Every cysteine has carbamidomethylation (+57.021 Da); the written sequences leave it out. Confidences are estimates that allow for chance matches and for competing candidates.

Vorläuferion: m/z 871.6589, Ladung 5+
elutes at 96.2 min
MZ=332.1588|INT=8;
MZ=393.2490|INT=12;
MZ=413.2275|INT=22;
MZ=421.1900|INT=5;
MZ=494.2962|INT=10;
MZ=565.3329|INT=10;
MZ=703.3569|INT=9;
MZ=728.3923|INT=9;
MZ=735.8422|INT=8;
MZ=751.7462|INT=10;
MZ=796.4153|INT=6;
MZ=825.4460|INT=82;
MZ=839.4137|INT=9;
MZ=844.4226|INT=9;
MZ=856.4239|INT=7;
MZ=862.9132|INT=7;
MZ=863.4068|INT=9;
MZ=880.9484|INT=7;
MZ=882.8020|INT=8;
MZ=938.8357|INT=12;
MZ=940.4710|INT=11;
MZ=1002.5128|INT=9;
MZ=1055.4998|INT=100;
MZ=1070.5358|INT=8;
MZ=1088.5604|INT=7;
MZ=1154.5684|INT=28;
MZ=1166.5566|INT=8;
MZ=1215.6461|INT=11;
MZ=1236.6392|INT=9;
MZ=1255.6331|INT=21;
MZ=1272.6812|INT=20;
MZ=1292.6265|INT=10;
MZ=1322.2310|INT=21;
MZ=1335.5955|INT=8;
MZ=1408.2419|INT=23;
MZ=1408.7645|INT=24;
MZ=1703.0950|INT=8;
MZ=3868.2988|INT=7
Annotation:
- 332.1588: internal PYA
- 393.2490: y3
- 413.2275: y7²⁺
- 421.1900: internal LFC
- 494.2962: y4
- 565.3329: y5
- 703.3569: b12²⁺
- 728.3923: y6
- 825.4460: y7
- 938.8357: b25³⁺
- 940.4710: y8
- 1055.4998: y9
- 1154.5684: y10
- 1215.6461: b21²⁺
Ranking:
1) AVLFCLSEDKKNIILEEGKEILVGDVGQTVDDPYATFVK picked at isotope +1 [65%]
2) AVLFCLSEDKKN(deam)IILEEGKEILVGDVGQTVDDPYATFVK [25%]
From protein: Cofilin-1 (CFL1, P23528) | Species: Homo sapiens | Precursor neutral mass: 4353.258 Da (M+1 peak)

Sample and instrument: Biological source: Homo sapiens. Recorded for this sample: clinical group: rheumatoid arthritis; material: CD14+ monocytes; method: LC-MS/MS Q Exactive. Proteins were digested with trypsin. How were the ions fragmented? By HCD.